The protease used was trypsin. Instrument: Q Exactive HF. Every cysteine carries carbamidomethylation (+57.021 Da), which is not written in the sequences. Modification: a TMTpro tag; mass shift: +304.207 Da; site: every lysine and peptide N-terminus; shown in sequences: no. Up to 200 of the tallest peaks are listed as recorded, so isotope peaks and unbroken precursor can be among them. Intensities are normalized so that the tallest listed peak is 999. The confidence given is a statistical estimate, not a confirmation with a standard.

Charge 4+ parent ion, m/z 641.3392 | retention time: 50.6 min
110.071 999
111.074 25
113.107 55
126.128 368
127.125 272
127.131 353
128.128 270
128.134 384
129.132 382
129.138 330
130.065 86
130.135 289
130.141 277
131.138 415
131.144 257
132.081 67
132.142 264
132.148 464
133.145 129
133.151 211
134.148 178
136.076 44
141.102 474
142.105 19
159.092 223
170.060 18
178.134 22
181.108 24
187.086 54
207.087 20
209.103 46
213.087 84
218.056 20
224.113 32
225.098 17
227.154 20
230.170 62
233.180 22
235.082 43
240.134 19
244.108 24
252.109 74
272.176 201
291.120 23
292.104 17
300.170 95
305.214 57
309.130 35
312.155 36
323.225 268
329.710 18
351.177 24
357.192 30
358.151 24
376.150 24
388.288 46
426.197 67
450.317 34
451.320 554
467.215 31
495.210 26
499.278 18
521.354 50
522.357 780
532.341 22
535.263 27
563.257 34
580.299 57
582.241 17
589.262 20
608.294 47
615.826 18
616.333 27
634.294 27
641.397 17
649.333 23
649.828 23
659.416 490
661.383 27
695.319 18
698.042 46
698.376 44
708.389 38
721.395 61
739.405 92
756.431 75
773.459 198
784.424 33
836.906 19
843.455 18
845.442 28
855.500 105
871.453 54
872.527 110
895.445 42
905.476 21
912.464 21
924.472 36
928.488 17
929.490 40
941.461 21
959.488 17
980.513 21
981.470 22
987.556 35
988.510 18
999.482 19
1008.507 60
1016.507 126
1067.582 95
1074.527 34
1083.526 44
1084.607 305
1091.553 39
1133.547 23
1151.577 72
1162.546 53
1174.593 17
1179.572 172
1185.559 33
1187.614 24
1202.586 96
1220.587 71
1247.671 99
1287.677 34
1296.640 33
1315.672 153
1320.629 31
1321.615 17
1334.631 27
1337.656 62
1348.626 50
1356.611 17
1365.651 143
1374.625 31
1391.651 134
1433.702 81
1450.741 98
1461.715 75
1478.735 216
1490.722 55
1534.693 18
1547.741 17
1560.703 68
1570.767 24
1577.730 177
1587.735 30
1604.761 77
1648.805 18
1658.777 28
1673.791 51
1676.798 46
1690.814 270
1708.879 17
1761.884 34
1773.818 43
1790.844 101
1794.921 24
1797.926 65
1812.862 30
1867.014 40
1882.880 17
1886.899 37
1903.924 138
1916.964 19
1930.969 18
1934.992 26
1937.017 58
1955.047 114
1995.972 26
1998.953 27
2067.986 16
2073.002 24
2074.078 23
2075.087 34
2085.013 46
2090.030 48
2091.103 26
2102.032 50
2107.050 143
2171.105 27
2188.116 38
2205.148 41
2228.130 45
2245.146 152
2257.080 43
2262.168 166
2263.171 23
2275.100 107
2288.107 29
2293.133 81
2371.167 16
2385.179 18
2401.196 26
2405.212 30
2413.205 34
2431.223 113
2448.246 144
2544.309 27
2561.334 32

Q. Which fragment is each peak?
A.
  451.32 y1 +K
  522.36 y2 +A
  659.42 y3 +H
  773.46 y4 +N
  872.53 y5 +V
  987.56 y6 +D
  1084.61 y7 +P
  1247.67 y8 +Y
  1187.61 b8
  1315.67 b9 +Q
  1478.74 b10 +Y
  1690.81 b12 +PD
  895.45 b13²⁺ +V
  1903.92 b14 +N
  756.43 y4-NH3
  855.50 y5-NH3
  1067.58 y7-NH3
  615.83 y8-NH3²⁺
  649.33 b9-H2O²⁺
  649.83 b9-NH3²⁺
  1461.72 b10-NH3
  1673.79 b12-NH3
  836.91 b12-H2O²⁺
  1886.90 b14-NH3
  1287.68 a9
  1450.74 a10
  181.11 internal-HA-CO
  207.09 internal-HS-H2O
  209.10 internal-HA
  213.09 internal-PD
  224.11 internal-NH-CO
  225.10 internal-HS
  244.11 internal-WG
  252.11 internal-NH
  309.13 internal-GNH
  312.16 internal-PDV
  351.18 internal-VNH
  358.15 internal-WGN
  376.15 internal-YPD
  426.20 internal-PDVN
  495.21 internal-WGNH
  563.26 internal-PDVNH
  634.29 internal-PDVNHA
  110.07 immonium H
  136.08 immonium Y
  159.09 immonium W
  305.21 whole tag
  126.13 reporter
  127.13 reporter
  127.13 reporter
  128.13 reporter
  128.13 reporter
  129.13 reporter
  129.14 reporter
  130.14 reporter
  130.14 reporter
  131.14 reporter
  131.14 reporter
  132.14 reporter
  132.15 reporter
  133.15 reporter
  133.15 reporter
  134.15 reporter
  111.07 immonium H+i

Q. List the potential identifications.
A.
1. IWGNHSSTQYPDVNHAK (confidence 99%)

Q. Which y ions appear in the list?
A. y1, y2, y3, y4, y5, y6, y7 and y8.